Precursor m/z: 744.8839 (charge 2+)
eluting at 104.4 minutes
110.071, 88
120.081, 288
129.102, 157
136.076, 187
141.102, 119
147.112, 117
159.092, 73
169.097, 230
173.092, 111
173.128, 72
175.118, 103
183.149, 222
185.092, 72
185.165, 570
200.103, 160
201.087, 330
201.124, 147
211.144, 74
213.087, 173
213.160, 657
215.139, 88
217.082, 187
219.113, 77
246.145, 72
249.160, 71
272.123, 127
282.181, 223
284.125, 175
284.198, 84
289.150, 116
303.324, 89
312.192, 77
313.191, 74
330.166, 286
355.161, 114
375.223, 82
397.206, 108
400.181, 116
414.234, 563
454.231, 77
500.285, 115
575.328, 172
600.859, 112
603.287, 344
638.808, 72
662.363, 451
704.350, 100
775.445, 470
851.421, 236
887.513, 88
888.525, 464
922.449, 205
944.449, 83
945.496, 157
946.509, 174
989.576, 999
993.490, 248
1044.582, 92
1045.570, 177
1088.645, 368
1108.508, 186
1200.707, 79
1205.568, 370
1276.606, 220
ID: VIAPDAAFDDVLDK (high, 99%)
Elemental formula: C67H105N15O23; Calculated monoisotopic mass: 1487.7508 Da; Precursor error: +1.7 ppm; Share of listed intensity explained: 36%; Backbone bonds with an ion: 9 of 13; Precursor neutral mass: 1487.753 Da
Assigned peaks: imm(F) (120.08); y1-H2O (129.10); y1 (147.11); a2 (185.17); b2 (213.16); internal-IAP (282.18); internal-APD (284.13); b3 (284.20); internal-APDA (355.16); y3 (375.22); internal-IAPD (397.21); y11²⁺ (603.29); y12²⁺ (638.81); y6 (704.35); y7 (851.42); y8 (922.45); y9 (993.49); y10 (1108.51); y11 (1205.57); y12 (1276.61)

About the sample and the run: Protease for the digest: trypsin. Precursor fragmentation: HCD.